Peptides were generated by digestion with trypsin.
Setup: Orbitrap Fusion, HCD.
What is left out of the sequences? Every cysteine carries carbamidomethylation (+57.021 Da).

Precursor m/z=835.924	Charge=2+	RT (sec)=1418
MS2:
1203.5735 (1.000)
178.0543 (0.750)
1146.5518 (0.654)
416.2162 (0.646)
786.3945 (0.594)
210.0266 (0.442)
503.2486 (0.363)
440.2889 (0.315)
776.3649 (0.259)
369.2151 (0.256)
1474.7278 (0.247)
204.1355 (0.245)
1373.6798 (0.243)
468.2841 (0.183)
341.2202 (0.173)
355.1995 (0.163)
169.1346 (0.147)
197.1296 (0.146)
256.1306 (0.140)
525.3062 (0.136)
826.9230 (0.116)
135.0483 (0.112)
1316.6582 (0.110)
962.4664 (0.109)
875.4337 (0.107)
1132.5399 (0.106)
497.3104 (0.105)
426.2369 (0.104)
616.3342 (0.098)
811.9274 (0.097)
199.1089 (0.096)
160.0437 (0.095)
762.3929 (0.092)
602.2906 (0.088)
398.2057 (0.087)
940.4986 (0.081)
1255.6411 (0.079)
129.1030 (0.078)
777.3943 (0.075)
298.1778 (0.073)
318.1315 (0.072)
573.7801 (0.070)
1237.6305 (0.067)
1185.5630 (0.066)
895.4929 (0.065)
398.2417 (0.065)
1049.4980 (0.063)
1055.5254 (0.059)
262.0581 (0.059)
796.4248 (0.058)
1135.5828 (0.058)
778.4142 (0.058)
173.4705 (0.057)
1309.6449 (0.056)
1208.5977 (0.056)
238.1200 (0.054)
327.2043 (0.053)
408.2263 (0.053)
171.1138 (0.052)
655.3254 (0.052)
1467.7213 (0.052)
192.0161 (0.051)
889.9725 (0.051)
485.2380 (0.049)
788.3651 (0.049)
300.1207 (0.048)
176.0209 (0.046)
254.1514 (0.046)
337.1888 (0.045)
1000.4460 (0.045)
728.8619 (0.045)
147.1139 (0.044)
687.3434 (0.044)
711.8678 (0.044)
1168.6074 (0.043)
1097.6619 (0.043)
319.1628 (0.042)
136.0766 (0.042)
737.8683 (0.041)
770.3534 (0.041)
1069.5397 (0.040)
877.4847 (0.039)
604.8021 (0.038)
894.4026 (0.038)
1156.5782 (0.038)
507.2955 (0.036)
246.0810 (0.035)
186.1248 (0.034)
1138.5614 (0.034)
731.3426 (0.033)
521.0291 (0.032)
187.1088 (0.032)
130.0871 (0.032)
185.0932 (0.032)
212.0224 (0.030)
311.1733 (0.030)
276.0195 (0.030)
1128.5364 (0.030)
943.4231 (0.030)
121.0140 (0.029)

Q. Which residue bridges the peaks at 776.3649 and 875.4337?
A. Subtraction gives 99.0688, which matches the residue mass of valine (V) (99.0684).

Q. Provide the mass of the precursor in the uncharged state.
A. 1669.833 Da, found by subtracting 1.00728 from the m/z and multiplying the difference by 2.

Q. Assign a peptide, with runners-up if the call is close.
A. VPTGLGPSSVCLSPDGK
Reliability: confident

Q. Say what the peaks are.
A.
y1 147.1139
y2 204.1355
y3 319.1628
y4 416.2162
y5 503.2486
y6 616.3342
y7 776.3649
y8 875.4337
y9 962.4664
y10 1049.4980
y11 1146.5518
y11^2 573.7801
y12 1203.5735
y12^2 602.2906
y13 1316.6582
y14 1373.6798
y14^2 687.3434
y15 1474.7278
y15^2 737.8683
y16^2 786.3945
b2 197.1296
b3 298.1778
b4 355.1995
b5 468.2841
b6 525.3062
b9 796.4248
b10 895.4929
b11 1055.5254
b12 1168.6074
b13 1255.6411
b15 1467.7213
y1-H2O 129.1030
y1-NH3 130.0871
y2-H2O 186.1248
y2-NH3 187.1088
y4-H2O 398.2057
y5-H2O 485.2380
y11-H2O 1128.5364
y12-H2O 1185.5630
y15-H2O^2 728.8619
y16-H2O^2 777.3943
b4-H2O 337.1888
b6-H2O 507.2955
b9-H2O 778.4142
b10-H2O 877.4847
b13-H2O 1237.6305
a2 169.1346
a4 327.2043
a5 440.2889
a6 497.3104
precursor-H2O^2 826.9230
int(GL) 171.1138
int(PS) 185.0932
int(PT) 199.1089
int(PTG-H2O) 238.1200
int(PTG) 256.1306
int(SPD) 300.1207
int(PTGL) 369.2151
int(PTGLG) 426.2369